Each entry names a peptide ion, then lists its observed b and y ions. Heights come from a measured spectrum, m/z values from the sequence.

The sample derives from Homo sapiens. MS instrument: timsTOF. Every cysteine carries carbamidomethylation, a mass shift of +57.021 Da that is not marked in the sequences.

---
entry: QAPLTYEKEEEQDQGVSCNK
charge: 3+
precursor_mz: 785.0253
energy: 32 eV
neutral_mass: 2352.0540
mass_to_charge: [200.103, 261.156, 297.156, 410.240, 508.218, 607.287, 659.812, 664.308, 775.841, 792.367, 840.362, 907.394, 921.894, 923.429, 972.418, 1028.960, 1077.486]
rel_int: [67, 47, 52, 38, 100, 39, 60, 62, 94, 31, 33, 25, 59, 55, 40, 27, 59]
assignment: ["b2", "y2", "b3", "b4", "y4", "y5", "b11^2", "y6", "y13^2", "y7", "y14^2", "y8", "y15^2", "b16^2", "y16^2", "y17^2", "y18^2"]

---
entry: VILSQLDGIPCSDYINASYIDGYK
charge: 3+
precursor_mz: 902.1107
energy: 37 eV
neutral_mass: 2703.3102
mass_to_charge: [310.176, 326.244, 367.198, 413.276, 482.225, 515.746, 541.334, 572.288, 595.309, 653.819, 654.419, 754.849, 758.372, 769.445, 826.467, 845.404, 883.391, 916.441, 939.551, 939.933, 1030.484, 1082.499, 1143.568, 1306.631, 1398.693, 1508.690]
rel_int: [36, 37, 39, 27, 24, 29, 44, 44, 66, 39, 32, 29, 41, 20, 57, 17, 100, 34, 70, 43, 30, 20, 43, 18, 32, 17]
assignment: ["y2", "b3", "y3", "b4", "y4", "y9^2", "b5", "y10^2", "y5", "y11^2", "b6", "y13^2", "y6", "b7", "b8", "y7", "y15^2", "y8", "b9", "y16^2", "y9", "y19^2", "y10", "y11", "b13", "y13"]

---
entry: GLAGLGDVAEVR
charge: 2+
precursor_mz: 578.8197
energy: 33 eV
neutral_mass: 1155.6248
mass_to_charge: [242.150, 274.187, 299.171, 403.230, 412.255, 474.267, 573.336, 688.362, 745.384, 858.468, 915.489, 986.527]
rel_int: [10, 8, 9, 25, 8, 8, 40, 32, 100, 18, 41, 23]
assignment: ["b3", "y2", "b4", "y3", "b5", "y4", "y5", "y6", "y7", "y8", "y9", "y10"]

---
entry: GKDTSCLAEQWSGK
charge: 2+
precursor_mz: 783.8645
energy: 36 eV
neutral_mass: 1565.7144
mass_to_charge: [291.166, 301.151, 402.198, 477.246, 605.304, 734.347, 762.345, 805.384, 833.382, 918.468, 1078.499, 1090.483, 1276.563, 1363.595]
rel_int: [59, 68, 68, 53, 49, 61, 37, 26, 46, 39, 23, 100, 25, 29]
assignment: ["y3", "b3", "b4", "y4", "y5", "y6", "b7", "y7", "b8", "y8", "y9", "b10", "b11", "b12"]